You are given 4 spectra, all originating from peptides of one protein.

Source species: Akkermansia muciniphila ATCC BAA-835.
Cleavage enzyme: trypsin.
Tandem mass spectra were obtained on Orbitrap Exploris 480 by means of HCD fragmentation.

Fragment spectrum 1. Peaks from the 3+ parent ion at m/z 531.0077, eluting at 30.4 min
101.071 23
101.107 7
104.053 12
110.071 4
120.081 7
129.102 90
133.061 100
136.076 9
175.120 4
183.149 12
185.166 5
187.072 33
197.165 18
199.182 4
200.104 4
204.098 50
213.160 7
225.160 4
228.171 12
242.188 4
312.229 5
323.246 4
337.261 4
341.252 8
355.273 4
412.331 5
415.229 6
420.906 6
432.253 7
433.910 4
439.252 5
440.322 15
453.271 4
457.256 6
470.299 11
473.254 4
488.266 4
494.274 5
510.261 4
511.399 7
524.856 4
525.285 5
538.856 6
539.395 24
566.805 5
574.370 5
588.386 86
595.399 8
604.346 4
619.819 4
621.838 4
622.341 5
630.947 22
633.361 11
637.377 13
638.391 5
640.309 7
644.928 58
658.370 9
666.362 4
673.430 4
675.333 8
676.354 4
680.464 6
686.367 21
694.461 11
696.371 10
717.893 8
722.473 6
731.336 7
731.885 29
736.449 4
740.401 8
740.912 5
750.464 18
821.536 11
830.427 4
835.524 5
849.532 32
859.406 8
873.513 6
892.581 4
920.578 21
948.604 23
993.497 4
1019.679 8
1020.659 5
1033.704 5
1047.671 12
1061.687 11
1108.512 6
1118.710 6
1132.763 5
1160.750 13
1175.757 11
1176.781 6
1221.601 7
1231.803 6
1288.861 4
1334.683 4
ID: KVIVVPGRLVNIVAN
How sure: 0.99
Labelled peaks: 133.061 (y1 +N), 204.098 (y2 +A), 228.171 (b2 +KV), 341.252 (b3 +I), 440.322 (b4 +V), 539.395 (b5 +V), 1175.757 (b11), 588.386 (b11++), 644.928 (b12++ +I), 694.461 (b13++ +V), 187.072 (y2-NH3), 323.246 (b3-H2O), 101.107 (a1), 412.331 (a4), 511.399 (a5), 312.229 (int(VIV)), 637.377 (int(PGRLVN))

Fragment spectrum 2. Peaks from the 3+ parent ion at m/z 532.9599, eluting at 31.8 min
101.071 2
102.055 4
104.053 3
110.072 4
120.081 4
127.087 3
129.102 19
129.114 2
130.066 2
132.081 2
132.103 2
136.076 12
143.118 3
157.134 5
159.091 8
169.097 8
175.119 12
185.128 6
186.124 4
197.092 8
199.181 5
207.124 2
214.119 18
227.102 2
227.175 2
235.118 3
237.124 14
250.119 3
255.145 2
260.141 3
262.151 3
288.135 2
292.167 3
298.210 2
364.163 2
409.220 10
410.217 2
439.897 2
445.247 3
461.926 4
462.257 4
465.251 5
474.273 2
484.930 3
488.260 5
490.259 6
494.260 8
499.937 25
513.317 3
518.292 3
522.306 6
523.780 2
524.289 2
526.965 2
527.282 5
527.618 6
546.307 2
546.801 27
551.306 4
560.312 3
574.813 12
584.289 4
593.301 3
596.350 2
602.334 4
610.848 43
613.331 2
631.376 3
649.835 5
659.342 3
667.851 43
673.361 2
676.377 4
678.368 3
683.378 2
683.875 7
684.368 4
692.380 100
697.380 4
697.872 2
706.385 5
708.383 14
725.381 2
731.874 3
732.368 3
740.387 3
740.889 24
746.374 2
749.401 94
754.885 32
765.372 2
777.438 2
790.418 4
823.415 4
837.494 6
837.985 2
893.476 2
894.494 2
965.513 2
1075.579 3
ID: VNYKLRDWLFSR
How sure: 0.99
Labelled peaks: 175.119 (y1 +R), 262.151 (y2 +S), 409.220 (y3 +F), 522.306 (y4 +L), 708.383 (y5 +W), 823.415 (y6 +D), 490.259 (y7++ +R), 546.801 (y8++ +L), 610.848 (y9++ +K), 692.380 (y10++ +Y), 461.926 (y10+++), 749.401 (y11++ +N), 499.937 (y11+++), 214.119 (b2 +VN), 445.247 (b7++), 602.334 (y9-NH3++), 683.378 (y10-H2O++), 740.889 (y11-NH3++), 197.092 (b2-NH3), 186.124 (a2), 527.282 (prec-NH3+++), 292.167 (int(YK)), 513.317 (int(KLRD)), 120.081 (immonium F), 129.114 (immonium R), 136.076 (immonium Y), 159.091 (immonium W), 462.257 (y10+++ M+1), 527.618 (prec-NH3+++ M+1)

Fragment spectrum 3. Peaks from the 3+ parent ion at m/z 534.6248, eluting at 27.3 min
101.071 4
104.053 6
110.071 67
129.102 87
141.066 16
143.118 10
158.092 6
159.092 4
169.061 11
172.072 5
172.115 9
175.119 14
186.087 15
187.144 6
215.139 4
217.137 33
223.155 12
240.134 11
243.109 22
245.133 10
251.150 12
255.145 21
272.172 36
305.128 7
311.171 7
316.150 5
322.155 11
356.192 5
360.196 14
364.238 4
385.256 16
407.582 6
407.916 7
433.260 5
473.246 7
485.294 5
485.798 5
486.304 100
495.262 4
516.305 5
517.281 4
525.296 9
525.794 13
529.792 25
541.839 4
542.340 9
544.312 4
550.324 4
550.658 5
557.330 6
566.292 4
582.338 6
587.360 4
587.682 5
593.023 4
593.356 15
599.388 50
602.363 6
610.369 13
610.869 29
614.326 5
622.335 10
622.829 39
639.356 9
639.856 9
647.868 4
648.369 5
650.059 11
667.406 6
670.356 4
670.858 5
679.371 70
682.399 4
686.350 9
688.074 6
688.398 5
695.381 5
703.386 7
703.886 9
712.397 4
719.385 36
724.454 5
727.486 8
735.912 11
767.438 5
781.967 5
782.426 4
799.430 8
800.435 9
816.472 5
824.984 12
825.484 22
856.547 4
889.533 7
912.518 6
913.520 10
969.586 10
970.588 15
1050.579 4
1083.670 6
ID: MILWLEENGKGRR
How sure: 0.99
Labelled peaks: 175.119 (y1 +R), 473.246 (y8++), 529.792 (y9++ +L), 622.829 (y10++ +W), 679.371 (y11++ +L), 735.912 (y12++ +I), 245.133 (b2 +MI), 158.092 (y1-NH3), 670.858 (y11-NH3++), 217.137 (a2), 104.053 (immonium M), 159.092 (immonium W)
Probably mixed in: ANGLKSDLIHINQKLTIPR (4+), giving 186.087 (b2), 243.109 (b3), 272.172 (y2), 356.192 (b4), 385.256 (y3), 486.304 (y4), 599.388 (y5), 686.350 (b7), 727.486 (y6), 799.430 (b8), 912.518 (b9), 969.586 (y8)

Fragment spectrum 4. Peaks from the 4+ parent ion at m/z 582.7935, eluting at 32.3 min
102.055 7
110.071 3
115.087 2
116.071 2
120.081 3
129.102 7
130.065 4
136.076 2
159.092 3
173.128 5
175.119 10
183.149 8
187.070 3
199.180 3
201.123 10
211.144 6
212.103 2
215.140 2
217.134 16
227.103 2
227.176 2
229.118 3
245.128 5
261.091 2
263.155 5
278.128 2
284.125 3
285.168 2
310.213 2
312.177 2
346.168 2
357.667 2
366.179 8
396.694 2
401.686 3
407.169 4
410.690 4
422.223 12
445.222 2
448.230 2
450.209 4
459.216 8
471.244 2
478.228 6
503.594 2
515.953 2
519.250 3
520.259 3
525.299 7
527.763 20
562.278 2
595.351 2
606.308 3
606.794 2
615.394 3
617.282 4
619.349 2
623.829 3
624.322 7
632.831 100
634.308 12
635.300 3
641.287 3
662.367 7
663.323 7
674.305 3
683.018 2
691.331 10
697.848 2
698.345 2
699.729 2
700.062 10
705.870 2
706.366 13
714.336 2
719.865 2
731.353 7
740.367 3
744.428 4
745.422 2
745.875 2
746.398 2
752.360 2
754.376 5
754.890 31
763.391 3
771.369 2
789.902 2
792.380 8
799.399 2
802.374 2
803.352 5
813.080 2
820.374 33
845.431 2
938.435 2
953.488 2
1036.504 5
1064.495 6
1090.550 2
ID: QRYWGEPFPIVWEDGRHR
How sure: 0.99
Labelled peaks: 175.119 (y1 +R), 312.177 (y2 +H), 525.299 (y4 +GR), 263.155 (y4++), 478.228 (y7++ +WED), 527.763 (y8++ +V), 632.831 (y10++ +PI), 422.223 (y10+++), 706.366 (y11++ +F), 471.244 (y11+++), 754.890 (y12++ +P), 503.594 (y12+++), 285.168 (b2 +QR), 448.230 (b3 +Y), 634.308 (b4 +W), 691.331 (b5 +G), 346.168 (b5++), 820.374 (b6 +E), 410.690 (b6++), 459.216 (b7++ +P), 1064.495 (b8 +F), 1036.504 (y8-H2O), 519.250 (y8-NH3++), 623.829 (y10-H2O++), 624.322 (y10-NH3++), 697.848 (y11-NH3++), 617.282 (b4-NH3), 674.305 (b5-NH3), 803.352 (b6-NH3), 401.686 (b6-H2O++), 450.209 (b7-H2O++), 792.380 (a6), 183.149 (int(PI-CO)), 187.070 (int(GE)), 211.144 (int(PI)), 217.134 (int(PF-CO)), 227.103 (int(EP)), 245.128 (int(PF)), 284.125 (int(GEP)), 310.213 (int(PIV)), 407.169 (int(YWG)), 102.055 (immonium E), 110.071 (immonium H), 120.081 (immonium F), 136.076 (immonium Y), 159.092 (immonium W), 698.345 (y11-NH3++ M+1)

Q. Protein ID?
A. Leucine--tRNA ligase (leuS, B2UM29).

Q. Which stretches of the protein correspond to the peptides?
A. MILWLEENGKGRR (432-444), VNYKLRDWLFSR (446-457), QRYWGEPFPIVWEDGRHR (458-475), KVIVVPGRLVNIVAN (843-857).

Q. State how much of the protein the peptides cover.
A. 7% (58 of 857 residues).